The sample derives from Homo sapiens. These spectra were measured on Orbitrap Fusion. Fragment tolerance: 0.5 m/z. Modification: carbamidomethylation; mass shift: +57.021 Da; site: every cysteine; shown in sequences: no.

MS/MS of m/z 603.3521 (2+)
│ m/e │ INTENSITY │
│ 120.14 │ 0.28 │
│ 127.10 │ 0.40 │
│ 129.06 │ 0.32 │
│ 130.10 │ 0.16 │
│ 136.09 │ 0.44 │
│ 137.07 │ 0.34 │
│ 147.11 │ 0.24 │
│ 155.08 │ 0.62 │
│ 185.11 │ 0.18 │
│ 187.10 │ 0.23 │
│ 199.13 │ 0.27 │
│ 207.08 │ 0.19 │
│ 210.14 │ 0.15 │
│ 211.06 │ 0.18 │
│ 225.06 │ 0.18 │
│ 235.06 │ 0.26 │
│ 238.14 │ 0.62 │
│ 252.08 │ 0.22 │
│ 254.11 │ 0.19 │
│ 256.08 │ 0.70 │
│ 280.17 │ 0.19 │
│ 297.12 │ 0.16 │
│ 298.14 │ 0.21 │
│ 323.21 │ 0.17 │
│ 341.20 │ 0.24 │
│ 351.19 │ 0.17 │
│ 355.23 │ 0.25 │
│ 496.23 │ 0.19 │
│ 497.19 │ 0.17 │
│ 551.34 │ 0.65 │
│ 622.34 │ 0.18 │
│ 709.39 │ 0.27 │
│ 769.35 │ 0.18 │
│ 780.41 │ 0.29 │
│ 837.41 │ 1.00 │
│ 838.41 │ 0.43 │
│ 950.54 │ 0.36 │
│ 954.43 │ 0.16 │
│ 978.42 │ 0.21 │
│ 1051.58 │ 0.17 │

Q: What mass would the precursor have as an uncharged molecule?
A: That works out to 1204.690 Da: (m/z − 1.00728) × 2.

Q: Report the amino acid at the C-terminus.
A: That is lysine (K).

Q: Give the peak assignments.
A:
y2+: 254.11
y3+: 355.23
y5+: 551.34
y6+: 622.34
y7+: 709.39
y8+: 780.41
y9+: 837.41
y10+: 950.54
b3+: 256.08
b3-H2O+: 238.14
b4-H2O+: 351.19
a2+: 127.10
a4+: 341.20
y1+ or b2+: 155.08
y11+ or b12+: 1051.58
y9+ isotope: 838.41

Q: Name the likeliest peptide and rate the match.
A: GPTLGASAPVTVK(+8) (prob. 0.99)